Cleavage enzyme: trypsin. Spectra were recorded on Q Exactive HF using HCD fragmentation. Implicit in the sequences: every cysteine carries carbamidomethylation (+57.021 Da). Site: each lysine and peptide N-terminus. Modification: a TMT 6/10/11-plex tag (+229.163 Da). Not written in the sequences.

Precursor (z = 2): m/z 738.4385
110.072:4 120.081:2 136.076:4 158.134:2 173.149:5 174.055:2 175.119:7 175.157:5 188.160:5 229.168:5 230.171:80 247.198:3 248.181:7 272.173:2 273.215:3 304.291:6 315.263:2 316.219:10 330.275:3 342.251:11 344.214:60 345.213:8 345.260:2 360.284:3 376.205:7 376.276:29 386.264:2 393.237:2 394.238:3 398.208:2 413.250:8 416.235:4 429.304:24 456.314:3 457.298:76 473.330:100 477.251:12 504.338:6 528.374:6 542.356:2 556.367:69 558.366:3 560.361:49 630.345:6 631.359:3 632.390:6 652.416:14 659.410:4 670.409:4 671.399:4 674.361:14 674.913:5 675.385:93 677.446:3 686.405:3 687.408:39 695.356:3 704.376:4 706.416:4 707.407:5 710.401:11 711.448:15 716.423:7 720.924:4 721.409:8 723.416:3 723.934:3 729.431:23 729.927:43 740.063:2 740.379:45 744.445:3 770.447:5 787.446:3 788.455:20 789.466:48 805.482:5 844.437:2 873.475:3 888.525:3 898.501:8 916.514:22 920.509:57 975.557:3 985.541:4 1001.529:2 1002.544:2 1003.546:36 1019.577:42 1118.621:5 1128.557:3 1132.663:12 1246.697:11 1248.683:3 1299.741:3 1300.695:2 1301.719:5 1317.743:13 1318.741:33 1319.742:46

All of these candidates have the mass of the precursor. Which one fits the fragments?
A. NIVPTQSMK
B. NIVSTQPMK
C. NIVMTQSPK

Answer: C, NIVMTQSPK.

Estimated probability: 0.99
Ion assignments:
  230.17 tag ion
  316.22 a1
  344.21 b1
  376.28 y1
  429.30 a2
  457.30 b2
  473.33 y2
  528.37 a3
  542.36 y3-H2O
  556.37 b3
  560.36 y3
  659.41 a4
  670.41 y4-H2O
  671.40 y4-NH3
  687.41 b4
  729.43 p-H2O^2+
  729.93 p-NH3^2+
  770.45 b5-H2O
  788.46 b5
  789.47 y5
  888.53 a6
  898.50 b6-H2O
  916.51 b6
  920.51 y6
  975.56 a7
  985.54 b7-H2O
  1002.54 y7-NH3
  1003.55 b7
  1019.58 y7
  1132.66 y8